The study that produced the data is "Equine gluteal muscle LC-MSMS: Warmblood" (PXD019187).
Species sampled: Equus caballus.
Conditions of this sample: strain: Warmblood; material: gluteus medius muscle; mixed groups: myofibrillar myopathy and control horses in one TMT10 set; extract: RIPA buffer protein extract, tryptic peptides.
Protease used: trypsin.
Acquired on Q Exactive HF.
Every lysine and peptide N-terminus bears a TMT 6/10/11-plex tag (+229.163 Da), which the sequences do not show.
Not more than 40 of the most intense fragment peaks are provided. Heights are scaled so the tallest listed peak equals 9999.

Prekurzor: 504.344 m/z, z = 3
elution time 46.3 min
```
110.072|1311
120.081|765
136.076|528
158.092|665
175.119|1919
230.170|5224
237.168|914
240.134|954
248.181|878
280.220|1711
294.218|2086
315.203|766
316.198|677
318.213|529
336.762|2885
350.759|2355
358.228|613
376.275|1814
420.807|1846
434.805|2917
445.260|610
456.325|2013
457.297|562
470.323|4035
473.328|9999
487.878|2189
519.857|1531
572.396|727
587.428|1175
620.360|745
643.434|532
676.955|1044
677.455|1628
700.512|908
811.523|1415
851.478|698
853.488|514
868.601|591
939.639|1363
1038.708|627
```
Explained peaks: 376.275 y(1), 473.328 y(2), 237.168 y(2)^2+, 572.396 y(3), 643.434 y(4), 811.523 y(6), 587.428 b(1), 294.218 b(1)^2+, 700.512 b(2), 350.759 b(2)^2+, 868.601 b(4), 434.805 b(4)^2+, 939.639 b(5), 470.323 b(5)^2+, 1038.708 b(6), 519.857 b(6)^2+, 240.134 internal PAA, 230.170 intact tag
First choice: KLPAAVPK
Match probability: 99%
Formula: C63[13C]12H130N13[15N]3O15 | Calculated mass: 1510.0215 Da | Explained intensity: 61% | Bond coverage: 6 of 7 | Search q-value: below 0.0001 | From protein: Titin (TTN, A0A5F5PKC5) | Protein positions: 9439-9446 | Protein's organism: Equus caballus